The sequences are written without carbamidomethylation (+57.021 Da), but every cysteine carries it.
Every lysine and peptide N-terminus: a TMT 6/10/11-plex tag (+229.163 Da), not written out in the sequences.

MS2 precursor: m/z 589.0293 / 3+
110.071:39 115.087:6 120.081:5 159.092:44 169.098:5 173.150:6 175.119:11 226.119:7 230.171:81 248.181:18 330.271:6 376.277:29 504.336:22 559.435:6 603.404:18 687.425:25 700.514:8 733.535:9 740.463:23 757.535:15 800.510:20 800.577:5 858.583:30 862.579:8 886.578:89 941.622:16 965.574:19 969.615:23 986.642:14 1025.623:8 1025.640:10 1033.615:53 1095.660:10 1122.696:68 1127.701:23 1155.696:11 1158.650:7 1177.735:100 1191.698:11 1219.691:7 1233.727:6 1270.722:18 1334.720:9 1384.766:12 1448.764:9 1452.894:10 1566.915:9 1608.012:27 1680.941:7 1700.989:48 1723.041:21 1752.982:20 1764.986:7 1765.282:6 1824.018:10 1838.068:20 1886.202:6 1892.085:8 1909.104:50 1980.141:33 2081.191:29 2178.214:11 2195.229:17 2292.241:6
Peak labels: {"376.28": "y1 +K", "504.34": "y2 +Q", "603.40": "y3 +V", "740.46": "y4 +H", "965.57": "y6 +PQ", "687.43": "b5", "800.51": "b6 +L", "1025.62": "b8 +PQ", "110.07": "Imm-H", "230.17": "intact tag"}
What it could be:
1) STVLGLPQHVQK, secure
Modified residues: only the fixed ones
Formula: C74[13C]8H139N19[15N]2O21
Calculated mass: 1764.0663 Da
Precursor error: -0.2 ppm
Explained intensity: 22%
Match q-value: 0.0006
Protein's organism: Homo sapiens
Neutral mass: 1764.066 Da

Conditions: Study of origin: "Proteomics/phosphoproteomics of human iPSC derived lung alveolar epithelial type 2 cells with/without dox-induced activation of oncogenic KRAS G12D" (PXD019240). Material from Homo sapiens was analysed. The sample: strain: iPSC line with NKX2-1 GFP and SFTPC tdTomato reporters; material: iPSC-derived alveolar epithelial type 2 cells; genotype: doxycycline-inducible KRAS G12D in AAVS1; extract: whole proteome; tmt mix: doxycycline vs vehicle. Proteolysis: trypsin. Tandem mass spectra were obtained on Q Exactive HF-X. Note that fragments of known charge are reported as if singly charged.